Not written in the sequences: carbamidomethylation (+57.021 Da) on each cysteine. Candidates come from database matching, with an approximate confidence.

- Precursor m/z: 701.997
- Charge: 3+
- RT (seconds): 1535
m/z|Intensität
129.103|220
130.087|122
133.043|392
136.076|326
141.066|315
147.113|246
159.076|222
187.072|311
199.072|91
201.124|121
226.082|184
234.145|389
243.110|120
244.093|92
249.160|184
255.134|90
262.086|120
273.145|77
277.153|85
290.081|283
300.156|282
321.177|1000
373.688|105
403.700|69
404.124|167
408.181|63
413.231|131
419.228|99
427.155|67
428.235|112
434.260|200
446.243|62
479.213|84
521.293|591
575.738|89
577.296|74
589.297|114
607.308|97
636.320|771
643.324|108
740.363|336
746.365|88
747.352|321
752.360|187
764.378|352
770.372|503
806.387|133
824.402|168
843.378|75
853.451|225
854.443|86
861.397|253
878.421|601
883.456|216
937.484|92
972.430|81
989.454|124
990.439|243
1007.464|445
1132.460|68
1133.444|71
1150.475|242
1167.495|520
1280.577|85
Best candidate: ADLAK[+162.0528]YICENQDSISSK
Match confidence: 0.90
Modifications: a hexose on K5; Explained intensity: 76%; From protein: Albumin (ALB, P02768); Position in protein: 282-298; Observed mass: 2102.969 Da; Residues the ladder does not order: A1-D2, A4-Y6
Peak labels: 129.103 y1-18, 130.087 y1-17, 133.043 C(cam) immonium, 136.076 Y immonium, 147.113 y1, 159.076 a2, 187.072 b2, 201.124 int(SI), 226.082 int(EN-18), 234.145 y2, 243.110 int(NQ), 244.093 int(EN), 249.160 int(YI-28), 262.086 int(CE-28), 277.153 int(YI), 290.081 int(CE), 300.156 b3, 321.177 y3, 373.688 y7-18^2+, 403.700 b6-18^2+, 404.124 int(CEN), 434.260 y4, 521.293 y5, 575.738 y10-17^2+, 636.320 y6, 643.324 b5-18, 746.365 y7-18, 747.352 y7-17, 764.378 y7, 806.387 b6-18, 824.402 b6, 861.397 y8-17, 878.421 y8, 937.484 b7, 989.454 y9-18, 990.439 y9-17, 1007.464 y9, 1150.475 y10-17, 1167.495 y10, 1280.577 y11

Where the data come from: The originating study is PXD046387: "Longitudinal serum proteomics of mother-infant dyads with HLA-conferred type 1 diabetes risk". Sample species: Homo sapiens. The sample: material: serum; clinical group: HLA-conferred type 1 diabetes risk; time: time of delivery. The digest was prepared with trypsin. For these measurements the instrument was Q Exactive HF and fragmentation was done by HCD.